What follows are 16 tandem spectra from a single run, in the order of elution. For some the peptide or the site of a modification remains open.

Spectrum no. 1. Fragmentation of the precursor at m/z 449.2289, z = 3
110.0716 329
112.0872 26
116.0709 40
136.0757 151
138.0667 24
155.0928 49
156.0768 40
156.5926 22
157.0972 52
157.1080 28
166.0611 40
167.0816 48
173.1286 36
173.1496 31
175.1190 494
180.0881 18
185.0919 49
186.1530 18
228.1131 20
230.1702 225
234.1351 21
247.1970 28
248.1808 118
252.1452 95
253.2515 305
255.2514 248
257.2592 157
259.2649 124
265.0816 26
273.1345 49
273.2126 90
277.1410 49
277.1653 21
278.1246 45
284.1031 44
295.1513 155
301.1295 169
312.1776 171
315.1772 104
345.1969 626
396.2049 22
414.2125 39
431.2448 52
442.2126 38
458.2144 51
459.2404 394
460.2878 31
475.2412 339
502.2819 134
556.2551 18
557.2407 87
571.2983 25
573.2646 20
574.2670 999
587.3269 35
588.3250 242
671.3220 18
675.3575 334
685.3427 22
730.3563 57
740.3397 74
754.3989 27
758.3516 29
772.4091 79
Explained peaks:
  175.1190 y1
  312.1776 y2
  156.5926 y2 2+
  475.2412 y3
  588.3250 y4
  675.3575 y5
  772.4091 y6
  345.1969 b1
  459.2404 b2
  574.2670 b3
  671.3220 b4
  758.3516 b5
  157.1080 y1-H2O
  295.1513 y2-NH3
  458.2144 y3-NH3
  571.2983 y4-NH3
  754.3989 y6-H2O
  442.2126 b2-NH3
  556.2551 b3-H2O
  557.2407 b3-NH3
  740.3397 b5-H2O
  431.2448 a2
  730.3563 a5
  157.0972 internal PS-CO
  167.0816 internal PS-H2O
  185.0919 internal PS
  273.1345 internal YH-CO
  301.1295 internal YH
  414.2125 internal LYH
  110.0716 imm H
  112.0872 imm R-NH3
  136.0757 imm Y
  230.1702 intact tag
Suggested sequence: (tmt)-N(deam)NDPSLYHR
Confidence: 0.95
Monoisotopic mass: 1344.6625 Da; Precursor neutral mass: 1344.665 Da

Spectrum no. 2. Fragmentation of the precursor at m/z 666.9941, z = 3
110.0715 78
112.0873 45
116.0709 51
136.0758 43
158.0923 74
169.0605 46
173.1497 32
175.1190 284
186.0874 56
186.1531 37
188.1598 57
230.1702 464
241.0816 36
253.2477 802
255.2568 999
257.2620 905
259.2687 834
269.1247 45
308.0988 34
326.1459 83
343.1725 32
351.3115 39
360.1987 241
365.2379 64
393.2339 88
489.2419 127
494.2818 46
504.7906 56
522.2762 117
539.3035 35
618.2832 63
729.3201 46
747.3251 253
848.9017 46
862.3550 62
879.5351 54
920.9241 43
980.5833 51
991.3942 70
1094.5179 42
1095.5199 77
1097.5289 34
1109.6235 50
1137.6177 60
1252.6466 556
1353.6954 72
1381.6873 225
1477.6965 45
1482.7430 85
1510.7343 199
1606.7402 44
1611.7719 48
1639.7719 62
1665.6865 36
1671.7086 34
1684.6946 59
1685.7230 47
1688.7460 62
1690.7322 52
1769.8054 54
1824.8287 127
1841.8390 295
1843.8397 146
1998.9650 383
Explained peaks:
  175.1190 y1
  360.1987 y3
  489.2419 y4
  618.2832 y5
  747.3251 y6
  862.3550 y7
  991.3942 y8
  1477.6965 y10
  1606.7402 y11
  393.2339 b1
  522.2762 b2
  879.5351 b3
  504.7906 b4 2+
  1137.6177 b5
  1252.6466 b6
  1381.6873 b7
  1510.7343 b8
  1639.7719 b9
  848.9017 b10 2+
  158.0923 y1-NH3
  343.1725 y3-NH3
  729.3201 y6-H2O
  365.2379 a1
  494.2818 a2
  1109.6235 a5
  1353.6954 a7
  1482.7430 a8
  1611.7719 a9
  1998.9650 precursor
  112.0873 imm R-NH3
  136.0758 imm Y
  230.1702 intact tag
Suggested sequence: (tmt)-YEK(tmt)EEDEEEGQR
Confidence: 0.99
Monoisotopic mass: 1997.9584 Da; Precursor neutral mass: 1997.960 Da; Peptide ends: one end was not made by the enzyme

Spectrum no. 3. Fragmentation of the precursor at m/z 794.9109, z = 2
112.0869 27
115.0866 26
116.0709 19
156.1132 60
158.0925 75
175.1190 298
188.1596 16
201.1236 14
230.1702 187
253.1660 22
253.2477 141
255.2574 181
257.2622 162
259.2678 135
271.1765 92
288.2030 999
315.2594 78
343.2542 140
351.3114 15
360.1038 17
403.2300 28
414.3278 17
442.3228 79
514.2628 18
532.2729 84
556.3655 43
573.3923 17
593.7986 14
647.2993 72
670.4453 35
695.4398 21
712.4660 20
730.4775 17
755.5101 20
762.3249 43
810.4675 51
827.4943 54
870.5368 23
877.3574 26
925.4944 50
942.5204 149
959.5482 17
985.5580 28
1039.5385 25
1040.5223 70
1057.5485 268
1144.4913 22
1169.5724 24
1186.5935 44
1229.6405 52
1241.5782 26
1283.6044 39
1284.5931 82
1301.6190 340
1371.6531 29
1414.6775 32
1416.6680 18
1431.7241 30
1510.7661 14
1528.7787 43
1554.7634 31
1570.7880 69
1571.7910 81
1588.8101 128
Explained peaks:
  175.1190 y1
  288.2030 y2
  403.2300 y3
  532.2729 y4
  647.2993 y5
  762.3249 y6
  877.3574 y7
  343.2542 b1
  442.3228 b2
  556.3655 b3
  712.4660 b4
  827.4943 b5
  942.5204 b6
  1057.5485 b7
  1186.5935 b8
  593.7986 b8 2+
  1301.6190 b9
  158.0925 y1-NH3
  271.1765 y2-NH3
  514.2628 y4-H2O
  695.4398 b4-NH3
  810.4675 b5-NH3
  925.4944 b6-NH3
  1039.5385 b7-H2O
  1040.5223 b7-NH3
  1169.5724 b8-NH3
  1283.6044 b9-H2O
  1284.5931 b9-NH3
  315.2594 a1
  414.3278 a2
  1588.8101 precursor
  360.1038 internal DDE
  112.0869 imm R-NH3
  230.1702 intact tag
Suggested sequence: (tmt)-LVNRDDDEDLR
Confidence: 0.99
Monoisotopic mass: 1587.8056 Da; Precursor neutral mass: 1587.807 Da; Peptide ends: one end was not made by the enzyme

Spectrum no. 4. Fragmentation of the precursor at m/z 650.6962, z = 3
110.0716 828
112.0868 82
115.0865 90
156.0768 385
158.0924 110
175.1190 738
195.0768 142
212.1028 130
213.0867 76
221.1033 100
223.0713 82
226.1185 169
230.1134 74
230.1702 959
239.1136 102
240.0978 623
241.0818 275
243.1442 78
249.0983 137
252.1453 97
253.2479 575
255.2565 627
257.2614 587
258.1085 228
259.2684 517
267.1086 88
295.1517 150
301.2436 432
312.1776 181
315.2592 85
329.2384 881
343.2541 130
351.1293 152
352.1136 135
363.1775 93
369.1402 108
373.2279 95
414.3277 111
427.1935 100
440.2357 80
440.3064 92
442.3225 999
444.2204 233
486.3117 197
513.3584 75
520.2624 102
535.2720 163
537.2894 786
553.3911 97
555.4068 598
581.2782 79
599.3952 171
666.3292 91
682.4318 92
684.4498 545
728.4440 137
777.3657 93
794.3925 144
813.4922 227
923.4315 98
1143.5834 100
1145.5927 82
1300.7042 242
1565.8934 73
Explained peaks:
  156.0768 y1
  329.2384 b1
  442.3225 b2
  555.4068 b3
  684.4498 b4
  813.4922 b5
  1565.8934 b9
  267.1086 y2-NH3
  301.2436 a1
  414.3277 a2
  110.0716 imm H
  230.1702 intact tag
Suggested sequence: (tmt)-VLLEEHEK(tmt)ETQH
Confidence: 0.99
Monoisotopic mass: 1949.0624 Da; Precursor neutral mass: 1949.067 Da; Peptide ends: one end was not made by the enzyme

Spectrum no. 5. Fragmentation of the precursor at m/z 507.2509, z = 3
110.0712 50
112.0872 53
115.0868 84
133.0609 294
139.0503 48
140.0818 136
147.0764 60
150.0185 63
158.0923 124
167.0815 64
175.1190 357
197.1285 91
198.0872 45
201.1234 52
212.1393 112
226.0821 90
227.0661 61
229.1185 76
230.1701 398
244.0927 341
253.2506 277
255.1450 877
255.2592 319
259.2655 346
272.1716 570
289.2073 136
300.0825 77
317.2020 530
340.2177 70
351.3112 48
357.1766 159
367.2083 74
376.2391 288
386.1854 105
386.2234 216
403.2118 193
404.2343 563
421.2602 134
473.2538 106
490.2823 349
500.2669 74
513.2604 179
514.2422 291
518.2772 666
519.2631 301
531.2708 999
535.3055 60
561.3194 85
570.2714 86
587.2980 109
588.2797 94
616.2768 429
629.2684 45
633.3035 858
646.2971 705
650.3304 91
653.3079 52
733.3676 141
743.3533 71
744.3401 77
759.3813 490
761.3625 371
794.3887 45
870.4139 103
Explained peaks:
  175.1190 y1
  272.1716 y2
  403.2118 y3
  531.2708 y4
  646.2971 y5
  759.3813 y6
  317.2020 b1
  404.2343 b2
  518.2772 b3
  633.3035 b4
  761.3625 b5
  158.0923 y1-NH3
  255.1450 y2-NH3
  386.1854 y3-NH3
  513.2604 y4-H2O
  514.2422 y4-NH3
  629.2684 y5-NH3
  870.4139 y7-NH3
  386.2234 b2-H2O
  500.2669 b3-H2O
  616.2768 b4-NH3
  743.3533 b5-H2O
  744.3401 b5-NH3
  289.2073 a1
  376.2391 a2
  490.2823 a3
  733.3676 a5
  201.1234 internal LD-CO
  229.1185 internal LD
  244.0927 internal N(deam)Q
  357.1766 internal N(deam)QL
  112.0872 imm R-NH3
  230.1701 intact tag
Suggested sequence: (tmt)-SSNN(deam)QLDQMPR
Confidence: 0.95
Monoisotopic mass: 1518.7299 Da; Precursor neutral mass: 1518.731 Da

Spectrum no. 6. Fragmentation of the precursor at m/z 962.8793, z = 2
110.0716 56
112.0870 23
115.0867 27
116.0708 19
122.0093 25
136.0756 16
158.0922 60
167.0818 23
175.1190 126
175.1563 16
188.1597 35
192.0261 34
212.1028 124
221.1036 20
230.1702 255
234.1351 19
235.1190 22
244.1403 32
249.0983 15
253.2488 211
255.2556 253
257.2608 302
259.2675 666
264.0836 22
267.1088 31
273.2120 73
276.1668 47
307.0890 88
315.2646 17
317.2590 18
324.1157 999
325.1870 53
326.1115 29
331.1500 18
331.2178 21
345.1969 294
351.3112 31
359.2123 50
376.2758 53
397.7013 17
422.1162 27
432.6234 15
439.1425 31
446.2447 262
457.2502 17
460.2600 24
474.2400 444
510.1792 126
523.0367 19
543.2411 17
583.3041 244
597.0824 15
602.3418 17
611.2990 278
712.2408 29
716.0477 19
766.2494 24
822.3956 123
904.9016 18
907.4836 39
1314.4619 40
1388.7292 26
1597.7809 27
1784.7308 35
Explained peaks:
  175.1190 y1
  324.1157 y2
  439.1425 y3
  510.1792 y4
  712.2408 y6
  1314.4619 y11
  345.1969 b1
  474.2400 b2
  611.2990 b3
  822.3956 b5
  158.0922 y1-NH3
  307.0890 y2-NH3
  422.1162 y3-NH3
  446.2447 a2
  583.3041 a3
  212.1028 internal PN
  235.1190 internal HP
  249.0983 internal EH-H2O
  267.1088 internal EH
  325.1870 internal PNL
  110.0716 imm H
  112.0870 imm R-NH3
  230.1702 intact tag
Suggested sequence: [+229.1629]-DEHPNLC[+45.9877]ESDADC[+45.9877]R
Confidence: 0.90
Precursor neutral mass: 1923.744 Da

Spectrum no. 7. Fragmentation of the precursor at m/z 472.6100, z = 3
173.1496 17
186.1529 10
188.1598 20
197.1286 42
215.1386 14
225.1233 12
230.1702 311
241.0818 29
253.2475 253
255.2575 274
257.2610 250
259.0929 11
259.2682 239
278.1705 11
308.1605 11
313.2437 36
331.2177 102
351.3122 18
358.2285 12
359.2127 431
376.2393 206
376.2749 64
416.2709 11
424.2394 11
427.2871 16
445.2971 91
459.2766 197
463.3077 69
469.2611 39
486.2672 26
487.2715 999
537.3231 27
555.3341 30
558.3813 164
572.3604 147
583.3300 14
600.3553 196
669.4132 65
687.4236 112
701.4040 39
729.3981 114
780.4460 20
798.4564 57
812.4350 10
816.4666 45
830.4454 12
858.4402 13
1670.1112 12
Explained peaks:
  376.2749 y1
  445.2971 y2
  558.3813 y3
  687.4236 y4
  816.4666 y5
  359.2127 b1
  487.2715 b2
  600.3553 b3
  729.3981 b4
  858.4402 b5
  427.2871 y2-H2O
  669.4132 y4-H2O
  798.4564 y5-H2O
  469.2611 b2-H2O
  583.3300 b3-NH3
  331.2177 a1
  459.2766 a2
  572.3604 a3
  701.4040 a4
  830.4454 a5
  241.0818 internal EE-H2O
  259.0929 internal EE
  230.1702 intact tag
Suggested sequence: (tmt)-EQIEELS(-h2o)K(tmt)
Confidence: 0.90
Monoisotopic mass: 1414.8073 Da; Precursor neutral mass: 1414.808 Da

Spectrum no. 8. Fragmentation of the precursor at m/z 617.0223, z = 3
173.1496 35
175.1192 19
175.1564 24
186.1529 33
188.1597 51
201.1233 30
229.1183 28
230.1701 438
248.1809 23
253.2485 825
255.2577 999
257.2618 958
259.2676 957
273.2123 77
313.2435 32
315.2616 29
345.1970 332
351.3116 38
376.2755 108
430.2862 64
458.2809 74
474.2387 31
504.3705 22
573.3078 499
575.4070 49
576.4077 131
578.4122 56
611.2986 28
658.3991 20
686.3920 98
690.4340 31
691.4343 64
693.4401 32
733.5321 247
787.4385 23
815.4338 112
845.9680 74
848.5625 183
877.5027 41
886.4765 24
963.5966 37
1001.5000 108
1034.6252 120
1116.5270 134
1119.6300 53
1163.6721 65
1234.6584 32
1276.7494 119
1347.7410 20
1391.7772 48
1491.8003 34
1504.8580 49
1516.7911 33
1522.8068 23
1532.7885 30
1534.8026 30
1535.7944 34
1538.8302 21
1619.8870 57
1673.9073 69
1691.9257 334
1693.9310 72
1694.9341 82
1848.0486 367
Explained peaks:
  376.2755 y1
  733.5321 y2
  848.5625 y3
  1034.6252 y5
  1163.6721 y6
  1276.7494 y7
  1391.7772 y8
  1504.8580 y9
  345.1970 b1
  458.2809 b2
  573.3078 b3
  686.3920 b4
  815.4338 b5
  886.4765 b6
  1001.5000 b7
  1116.5270 b8
  430.2862 a2
  658.3991 a4
  787.4385 a5
  230.1701 intact tag
Suggested sequence: (tmt)-DIDIEADDK(tmt)K(tmt)
Confidence: 0.75
Precursor neutral mass: 1848.045 Da

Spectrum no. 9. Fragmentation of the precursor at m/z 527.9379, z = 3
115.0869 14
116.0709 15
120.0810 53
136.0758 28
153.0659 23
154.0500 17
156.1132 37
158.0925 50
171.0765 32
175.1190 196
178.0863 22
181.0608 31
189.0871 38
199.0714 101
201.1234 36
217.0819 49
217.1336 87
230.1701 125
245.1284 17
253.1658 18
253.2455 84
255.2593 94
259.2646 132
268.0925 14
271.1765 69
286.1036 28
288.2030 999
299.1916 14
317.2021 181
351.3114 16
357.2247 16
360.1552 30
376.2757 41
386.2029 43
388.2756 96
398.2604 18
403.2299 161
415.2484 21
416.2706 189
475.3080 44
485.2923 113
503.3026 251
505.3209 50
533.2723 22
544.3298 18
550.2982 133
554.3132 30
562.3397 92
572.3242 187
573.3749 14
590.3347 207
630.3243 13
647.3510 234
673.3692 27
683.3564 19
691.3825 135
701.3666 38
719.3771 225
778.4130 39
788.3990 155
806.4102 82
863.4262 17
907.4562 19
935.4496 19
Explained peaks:
  175.1190 y1
  288.2030 y2
  403.2299 y3
  550.2982 y4
  647.3510 y5
  863.4262 y7
  317.2021 b1
  416.2706 b2
  503.3026 b3
  590.3347 b4
  719.3771 b5
  806.4102 b6
  935.4496 b7
  158.0925 y1-NH3
  271.1765 y2-NH3
  386.2029 y3-NH3
  533.2723 y4-NH3
  630.3243 y5-NH3
  398.2604 b2-H2O
  485.2923 b3-H2O
  572.3242 b4-H2O
  701.3666 b5-H2O
  788.3990 b6-H2O
  388.2756 a2
  475.3080 a3
  562.3397 a4
  691.3825 a5
  778.4130 a6
  907.4562 a7
  189.0871 internal SE-CO
  199.0714 internal SE-H2O
  217.0819 internal SE
  217.1336 internal PF-CO
  245.1284 internal PF
  360.1552 internal PFN(deam)
  120.0810 imm F
  230.1701 intact tag
Suggested sequence: (tmt)-SVSSESEPFN(deam)LR
Confidence: 0.99
Monoisotopic mass: 1580.7885 Da; Precursor neutral mass: 1580.792 Da

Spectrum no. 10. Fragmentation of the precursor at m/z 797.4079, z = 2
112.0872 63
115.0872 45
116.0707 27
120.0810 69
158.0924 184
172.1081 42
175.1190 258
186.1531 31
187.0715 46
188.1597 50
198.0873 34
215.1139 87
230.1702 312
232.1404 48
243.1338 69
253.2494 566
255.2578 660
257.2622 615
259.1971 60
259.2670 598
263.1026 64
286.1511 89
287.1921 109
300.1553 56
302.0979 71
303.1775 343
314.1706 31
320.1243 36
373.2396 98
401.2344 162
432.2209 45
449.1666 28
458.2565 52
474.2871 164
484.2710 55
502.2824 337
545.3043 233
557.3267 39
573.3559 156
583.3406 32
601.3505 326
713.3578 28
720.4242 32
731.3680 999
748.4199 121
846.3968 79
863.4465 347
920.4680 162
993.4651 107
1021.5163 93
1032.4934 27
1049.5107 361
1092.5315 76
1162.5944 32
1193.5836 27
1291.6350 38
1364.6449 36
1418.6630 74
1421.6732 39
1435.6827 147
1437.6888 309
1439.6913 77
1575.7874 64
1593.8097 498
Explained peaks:
  175.1190 y1
  232.1404 y2
  303.1775 y3
  432.2209 y4
  545.3043 y5
  731.3680 y7
  846.3968 y8
  993.4651 y9
  1092.5315 y10
  1193.5836 y11
  287.1921 b1
  401.2344 b2
  502.2824 b3
  601.3505 b4
  748.4199 b5
  863.4465 b6
  920.4680 b7
  1049.5107 b8
  1162.5944 b9
  1291.6350 b10
  158.0924 y1-NH3
  215.1139 y2-NH3
  286.1511 y3-NH3
  713.3578 y7-H2O
  484.2710 b3-H2O
  583.3406 b4-H2O
  1032.4934 b8-NH3
  259.1971 a1
  373.2396 a2
  474.2871 a3
  573.3559 a4
  720.4242 a5
  1021.5163 a8
  1593.8097 precursor
  187.0715 internal GE
  243.1338 internal EL
  263.1026 internal FD
  300.1553 internal GEL
  302.0979 internal DGE
  314.1706 internal LEA
  320.1243 internal FDG
  449.1666 internal FDGE
  112.0872 imm R-NH3
  120.0810 imm F
  230.1702 intact tag
Suggested sequence: (tmt)-GNTVFDGELEAGR
Confidence: 0.99
Monoisotopic mass: 1592.7997 Da; Precursor neutral mass: 1592.801 Da; Peptide ends: one end was not made by the enzyme

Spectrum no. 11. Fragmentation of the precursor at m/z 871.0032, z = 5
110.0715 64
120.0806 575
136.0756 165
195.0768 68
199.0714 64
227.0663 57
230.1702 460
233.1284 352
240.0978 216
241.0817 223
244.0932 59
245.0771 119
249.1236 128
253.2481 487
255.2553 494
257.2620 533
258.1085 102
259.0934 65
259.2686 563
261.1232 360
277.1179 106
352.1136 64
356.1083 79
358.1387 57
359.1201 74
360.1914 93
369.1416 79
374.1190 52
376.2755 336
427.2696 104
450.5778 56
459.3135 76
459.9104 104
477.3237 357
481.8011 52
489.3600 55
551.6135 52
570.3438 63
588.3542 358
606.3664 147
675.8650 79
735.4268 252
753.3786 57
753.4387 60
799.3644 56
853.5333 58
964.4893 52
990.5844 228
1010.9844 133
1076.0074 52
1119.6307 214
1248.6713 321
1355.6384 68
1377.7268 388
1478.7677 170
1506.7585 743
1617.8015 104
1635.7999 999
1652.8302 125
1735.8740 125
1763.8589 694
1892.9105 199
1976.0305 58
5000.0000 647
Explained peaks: none made
Suggested sequence: none found
Precursor neutral mass: 4349.980 Da

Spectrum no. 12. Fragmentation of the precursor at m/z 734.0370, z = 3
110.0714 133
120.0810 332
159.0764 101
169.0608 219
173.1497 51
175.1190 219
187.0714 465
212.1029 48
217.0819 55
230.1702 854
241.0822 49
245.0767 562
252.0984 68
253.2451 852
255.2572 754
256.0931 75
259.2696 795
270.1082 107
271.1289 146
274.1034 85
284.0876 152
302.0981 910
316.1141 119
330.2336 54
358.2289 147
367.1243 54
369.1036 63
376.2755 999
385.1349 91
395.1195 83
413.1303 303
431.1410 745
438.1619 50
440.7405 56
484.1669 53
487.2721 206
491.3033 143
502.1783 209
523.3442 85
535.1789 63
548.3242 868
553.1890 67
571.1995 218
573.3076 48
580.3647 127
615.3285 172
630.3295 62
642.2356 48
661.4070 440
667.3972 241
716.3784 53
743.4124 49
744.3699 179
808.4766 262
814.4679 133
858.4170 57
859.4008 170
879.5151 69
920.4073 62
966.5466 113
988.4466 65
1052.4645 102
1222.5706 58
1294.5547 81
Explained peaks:
  376.2755 y1
  523.3442 y2
  580.3647 y3
  667.3972 y4
  814.4679 y5
  358.2289 b1
  487.2721 b2
  615.3285 b3
  744.3699 b4
  859.4008 b5
  988.4466 b6
  330.2336 a1
  716.3784 a4
  284.0876 internal N(deam)EG-H2O
  302.0981 internal N(deam)EG
  431.1410 internal EN(deam)EG
  502.1783 internal EQEN(deam)
  120.0810 imm F
  230.1702 intact tag
Suggested sequence: (tmt)-QEQEN(deam)EGNNIFSGFK(tmt)
Confidence: 0.90
Monoisotopic mass: 2199.0850 Da; Precursor neutral mass: 2199.089 Da

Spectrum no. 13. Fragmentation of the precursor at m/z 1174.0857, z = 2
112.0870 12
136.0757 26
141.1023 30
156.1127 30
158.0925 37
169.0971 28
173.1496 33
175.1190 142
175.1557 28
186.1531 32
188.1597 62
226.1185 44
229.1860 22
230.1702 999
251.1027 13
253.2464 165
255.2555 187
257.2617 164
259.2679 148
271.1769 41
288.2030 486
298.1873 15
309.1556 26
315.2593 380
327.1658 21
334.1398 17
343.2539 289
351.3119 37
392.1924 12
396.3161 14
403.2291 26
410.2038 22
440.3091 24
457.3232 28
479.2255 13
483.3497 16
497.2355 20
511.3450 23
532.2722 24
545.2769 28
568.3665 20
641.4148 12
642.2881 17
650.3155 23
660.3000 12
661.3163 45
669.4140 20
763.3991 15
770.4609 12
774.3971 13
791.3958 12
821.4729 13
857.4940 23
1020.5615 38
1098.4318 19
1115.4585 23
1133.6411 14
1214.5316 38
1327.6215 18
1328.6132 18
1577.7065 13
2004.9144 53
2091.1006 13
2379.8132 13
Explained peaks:
  175.1190 y1
  288.2030 y2
  403.2291 y3
  532.2722 y4
  661.3163 y5
  1115.4585 y9
  1214.5316 y10
  1327.6215 y11
  1577.7065 y13
  2004.9144 y18
  343.2539 b1
  440.3091 b2
  511.3450 b3
  568.3665 b4
  669.4140 b5
  770.4609 b6
  857.4940 b7
  1020.5615 b8
  1133.6411 b9
  158.0925 y1-NH3
  271.1769 y2-NH3
  1098.4318 y9-NH3
  315.2593 a1
  483.3497 a3
  641.4148 a5
  141.1023 internal PA-CO
  169.0971 internal PA
  226.1185 internal PAG
  251.1027 internal SY
  327.1658 internal PAGT
  112.0870 imm R-NH3
  136.0757 imm Y
  230.1702 intact tag
Suggested sequence: (tmt)-IPAGTTSYLVNQD(-h2o)DEEDLR
Confidence: 0.30
Could also be: (tmt)-LPAGTTSYLVNQD(-h2o)DEEDLR (0.30); (tmt)-IPAGTTSYLVNQDD(-h2o)EEDLR (0.25)
Precursor neutral mass: 2346.157 Da

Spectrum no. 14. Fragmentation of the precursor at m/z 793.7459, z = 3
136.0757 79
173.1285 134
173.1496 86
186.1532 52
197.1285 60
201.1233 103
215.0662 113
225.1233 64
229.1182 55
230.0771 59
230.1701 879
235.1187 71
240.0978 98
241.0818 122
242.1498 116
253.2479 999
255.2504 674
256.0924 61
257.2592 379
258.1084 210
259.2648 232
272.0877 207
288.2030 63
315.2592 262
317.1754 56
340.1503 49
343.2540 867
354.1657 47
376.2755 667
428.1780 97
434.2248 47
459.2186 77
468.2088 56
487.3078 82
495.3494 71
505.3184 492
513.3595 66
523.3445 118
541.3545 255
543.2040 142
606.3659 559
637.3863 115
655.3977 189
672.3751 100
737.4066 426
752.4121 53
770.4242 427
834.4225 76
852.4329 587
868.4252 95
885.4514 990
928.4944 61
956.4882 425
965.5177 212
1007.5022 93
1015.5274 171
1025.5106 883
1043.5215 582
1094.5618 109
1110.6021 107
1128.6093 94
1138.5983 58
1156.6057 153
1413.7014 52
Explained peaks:
  376.2755 y1
  505.3184 y2
  606.3659 y3
  737.4066 y4
  852.4329 y5
  965.5177 y6
  1094.5618 y7
  343.2540 b1
  541.3545 b3
  655.3977 b4
  770.4242 b5
  885.4514 b6
  956.4882 b7
  1043.5215 b8
  1156.6057 b9
  1413.7014 b11
  487.3078 y2-H2O
  834.4225 y5-H2O
  523.3445 b3-H2O
  637.3863 b4-H2O
  752.4121 b5-H2O
  868.4252 b6-NH3
  1025.5106 b8-H2O
  1138.5983 b9-H2O
  315.2592 a1
  513.3595 a3
  928.4944 a7
  1015.5274 a8
  1128.6093 a9
  173.1285 internal SL-CO
  201.1233 internal SL
  229.1182 internal ID
  230.0771 internal ND
  240.0978 internal QE-H2O
  242.1498 internal LQ
  258.1084 internal QE
  428.1780 internal PTND
  543.2040 internal PTNDD
  230.1701 intact tag
Suggested sequence: (tmt)-LPTNDDASLQEIDMTEK(tmt) picked at isotope +1
Confidence: 0.99
Monoisotopic mass: 2377.2089 Da; Precursor neutral mass: 2378.216 Da (M+1 peak)

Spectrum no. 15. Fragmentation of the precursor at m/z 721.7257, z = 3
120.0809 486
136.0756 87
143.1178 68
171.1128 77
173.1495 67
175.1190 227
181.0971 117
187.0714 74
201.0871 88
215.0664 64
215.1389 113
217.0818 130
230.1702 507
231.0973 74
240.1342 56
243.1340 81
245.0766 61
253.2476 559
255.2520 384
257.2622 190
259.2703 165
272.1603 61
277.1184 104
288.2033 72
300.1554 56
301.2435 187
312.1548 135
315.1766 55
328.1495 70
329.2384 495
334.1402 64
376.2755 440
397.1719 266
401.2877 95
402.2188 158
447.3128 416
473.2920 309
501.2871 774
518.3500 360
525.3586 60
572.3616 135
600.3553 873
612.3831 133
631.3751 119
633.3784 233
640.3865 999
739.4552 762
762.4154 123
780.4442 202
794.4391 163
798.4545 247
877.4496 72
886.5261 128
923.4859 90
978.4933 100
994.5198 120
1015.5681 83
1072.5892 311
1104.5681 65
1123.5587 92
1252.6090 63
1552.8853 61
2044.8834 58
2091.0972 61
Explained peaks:
  376.2755 y1
  447.3128 y2
  518.3500 y3
  633.3784 y4
  762.4154 y5
  877.4496 y6
  978.4933 y7
  329.2384 b1
  525.3586 b3
  640.3865 b4
  739.4552 b5
  886.5261 b6
  1015.5681 b7
  1072.5892 b8
  301.2435 a1
  272.1603 internal GIT
  300.1554 internal EGI
  312.1548 internal PVD
  334.1402 internal FEG
  120.0809 imm F
  230.1702 intact tag
Suggested sequence: (tmt)-VPVDVFEGITDEDAAK(tmt)
Confidence: 0.99
Monoisotopic mass: 2162.1513 Da; Precursor neutral mass: 2162.155 Da

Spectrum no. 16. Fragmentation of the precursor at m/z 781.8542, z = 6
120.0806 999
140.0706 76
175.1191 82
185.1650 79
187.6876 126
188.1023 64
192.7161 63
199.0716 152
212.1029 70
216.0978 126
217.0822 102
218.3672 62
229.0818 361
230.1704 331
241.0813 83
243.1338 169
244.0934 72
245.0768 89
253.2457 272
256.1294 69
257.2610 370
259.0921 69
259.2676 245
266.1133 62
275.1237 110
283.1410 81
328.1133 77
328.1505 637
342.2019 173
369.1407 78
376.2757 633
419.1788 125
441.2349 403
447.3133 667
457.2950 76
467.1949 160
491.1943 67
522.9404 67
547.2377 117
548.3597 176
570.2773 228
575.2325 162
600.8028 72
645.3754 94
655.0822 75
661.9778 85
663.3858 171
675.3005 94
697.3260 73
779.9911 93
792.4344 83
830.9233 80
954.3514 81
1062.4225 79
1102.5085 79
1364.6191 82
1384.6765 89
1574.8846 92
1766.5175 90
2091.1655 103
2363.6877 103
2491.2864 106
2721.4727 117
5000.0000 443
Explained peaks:
  376.2757 y1
  447.3133 y2
  548.3597 y3
  663.3858 y4
  792.4344 y5
  1384.6765 y10
  419.1788 b4
  547.2377 b5
  675.3005 b6
  467.1949 b8 2+
  1062.4225 b9
  575.2325 b10 2+
  645.3754 y4-H2O
  120.0806 imm F
  230.1704 intact tag
Suggested sequence: SGHHQQEEESEEQNEGNSVLSGFSSEFLAQTFNTEEDTAK(tmt)
Confidence: 0.90
Monoisotopic mass: 4685.0753 Da; Precursor neutral mass: 4685.082 Da

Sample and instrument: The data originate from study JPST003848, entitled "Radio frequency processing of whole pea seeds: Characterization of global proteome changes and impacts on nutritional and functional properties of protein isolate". Biological source: Lathyrus oleraceus subsp. oleraceus. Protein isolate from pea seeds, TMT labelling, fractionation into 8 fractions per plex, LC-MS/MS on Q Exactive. Recorded for this sample: material: seed protein isolate. Digestion of the proteins employed trypsin. Analysis was carried out on Q Exactive.